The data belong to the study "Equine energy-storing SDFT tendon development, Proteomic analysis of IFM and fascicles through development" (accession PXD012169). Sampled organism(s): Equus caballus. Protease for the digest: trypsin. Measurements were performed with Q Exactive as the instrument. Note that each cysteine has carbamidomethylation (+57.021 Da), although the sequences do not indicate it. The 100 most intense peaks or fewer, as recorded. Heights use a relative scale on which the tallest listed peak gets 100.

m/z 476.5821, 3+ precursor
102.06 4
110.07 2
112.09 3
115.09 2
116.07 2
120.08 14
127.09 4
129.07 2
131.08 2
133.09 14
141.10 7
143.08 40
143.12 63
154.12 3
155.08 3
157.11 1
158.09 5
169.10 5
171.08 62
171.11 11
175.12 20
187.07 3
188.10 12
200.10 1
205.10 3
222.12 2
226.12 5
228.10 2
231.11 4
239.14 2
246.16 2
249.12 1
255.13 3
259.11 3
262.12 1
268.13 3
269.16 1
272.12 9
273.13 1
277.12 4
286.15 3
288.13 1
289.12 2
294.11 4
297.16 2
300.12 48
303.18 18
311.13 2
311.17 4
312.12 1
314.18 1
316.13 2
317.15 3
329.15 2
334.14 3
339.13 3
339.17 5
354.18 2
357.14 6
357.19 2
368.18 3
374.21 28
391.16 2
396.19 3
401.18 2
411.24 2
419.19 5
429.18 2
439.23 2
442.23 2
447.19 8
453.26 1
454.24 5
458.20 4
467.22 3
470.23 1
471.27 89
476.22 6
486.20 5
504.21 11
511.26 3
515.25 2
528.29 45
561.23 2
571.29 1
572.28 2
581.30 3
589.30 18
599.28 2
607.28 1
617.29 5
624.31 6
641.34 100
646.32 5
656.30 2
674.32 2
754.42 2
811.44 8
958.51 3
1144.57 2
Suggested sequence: GLP[Oxidation]GEFGLP[Oxidation]GPAGAR - fairly high, 90%
Modified residues: oxidation on P3 and oxidation on P9
Chemical formula: C63H98N18O20
Precursor error: +2.8 ppm
Backbone bonds with an ion: 12 of 14
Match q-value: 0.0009
Species: Equus caballus
Observed mass: 1426.724 Da
Labelled peaks: 102.06 [imm E] | 112.09 [imm R-NH3] | 120.08 [imm F] | 127.09 [int GP-CO] | 129.07 [int AG] | 141.10 [int PA-CO] | 143.08 [int P[Oxidation]G-CO] | 143.12 [a_2] | 155.08 [int GP] | 157.11 [y_1-H2O] | 158.09 [y_1-NH3] | 169.10 [int PA] | 171.08 [int P[Oxidation]G] | 171.11 [b_2] | 175.12 [y_1] | 187.07 [int GE] | 200.10 [int AGA] | 205.10 [int FG] | 226.12 [int GPA] | 246.16 [y_2] | 249.12 [int EF-CO] | 259.11 [int EF-H2O] | 268.13 [int P[Oxidation]GP] | 277.12 [int EF] | 286.15 [y_3-NH3] | 297.16 [int PAGA] | 300.12 [int P[Oxidation]GE] | 303.18 [y_3] | 316.13 [int GEF-H2O] | 334.14 [int GEF] | 339.17 [int P[Oxidation]GPA] | 357.19 [y_4-NH3] | 374.21 [y_4] | 391.16 [int GEFG] | 396.19 [int P[Oxidation]GPAG] | 442.23 [a_5] | 447.19 [int P[Oxidation]GEF] | 454.24 [y_5-NH3] | 467.22 [int P[Oxidation]GPAGA] | 470.23 [b_5] | 471.27 [y_5] | 504.21 [int P[Oxidation]GEFG] | 511.26 [y_6-NH3] | 528.29 [y_6] | 589.30 [a_6] | 599.28 [b_6-H2O] | 617.29 [b_6] | 624.31 [y_7-NH3] | 641.34 [y_7] | 646.32 [a_7] | 656.30 [b_7-H2O] | 674.32 [b_7] | 754.42 [y_8] | 811.44 [y_9] | 958.51 [y_10] | 1144.57 [y_12]